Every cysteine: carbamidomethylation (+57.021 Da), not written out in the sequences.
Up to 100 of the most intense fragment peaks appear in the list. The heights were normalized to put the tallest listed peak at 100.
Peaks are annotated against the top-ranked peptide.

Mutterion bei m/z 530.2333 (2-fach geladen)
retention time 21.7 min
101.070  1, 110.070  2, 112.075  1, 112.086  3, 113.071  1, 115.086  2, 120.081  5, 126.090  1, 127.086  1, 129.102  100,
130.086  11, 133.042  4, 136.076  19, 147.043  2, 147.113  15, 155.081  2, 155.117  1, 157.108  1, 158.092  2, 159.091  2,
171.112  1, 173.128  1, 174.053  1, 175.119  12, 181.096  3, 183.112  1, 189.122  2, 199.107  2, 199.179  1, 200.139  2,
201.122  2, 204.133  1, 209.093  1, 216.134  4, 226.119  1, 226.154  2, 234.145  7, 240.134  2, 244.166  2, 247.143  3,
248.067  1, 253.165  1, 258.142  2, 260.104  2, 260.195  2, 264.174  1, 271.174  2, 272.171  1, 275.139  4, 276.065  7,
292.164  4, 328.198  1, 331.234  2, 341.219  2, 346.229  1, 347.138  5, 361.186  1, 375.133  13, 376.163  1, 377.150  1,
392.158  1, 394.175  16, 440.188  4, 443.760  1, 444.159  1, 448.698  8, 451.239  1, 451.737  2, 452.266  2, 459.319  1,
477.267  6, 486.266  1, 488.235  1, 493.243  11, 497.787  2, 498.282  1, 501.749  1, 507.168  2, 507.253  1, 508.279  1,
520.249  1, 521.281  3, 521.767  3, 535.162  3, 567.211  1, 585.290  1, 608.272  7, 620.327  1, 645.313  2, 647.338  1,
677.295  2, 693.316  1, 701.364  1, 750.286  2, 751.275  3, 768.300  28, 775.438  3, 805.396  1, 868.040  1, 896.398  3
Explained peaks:
ion	m/z
y(1)-H2O	129.102
y(1)-NH3	130.086
immonium C(cam)	133.042
immonium Y	136.076
y(1)	147.113
y(2)-H2O	216.134
y(2)	234.145
b(2)-NH3	275.139
b(2)	292.164
internal-VCS	347.138
internal-CDV	375.133
y(3)-H2O	376.163
y(3)-NH3	377.150
y(3)	394.175
y(7)-NH3++	440.188
y(7)++	448.698
y(4)	493.243
internal-CDVC	535.162
y(5)	608.272
y(6)-H2O	750.286
y(6)-NH3	751.275
y(6)	768.300
y(7)	896.398
Best match: YKCDVCSK
Match confidence: very strong
Not ruled out: none found
PTMs: only the fixed ones | Calculated monoisotopic mass: 1058.4525 Da | Precursor mass error: -0.4 ppm | Bond coverage: 7 of 7 | Order not fixed by the main ion series: none

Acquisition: MS2 fragmentation method: HCD. Origin: chemical peptide synthesis.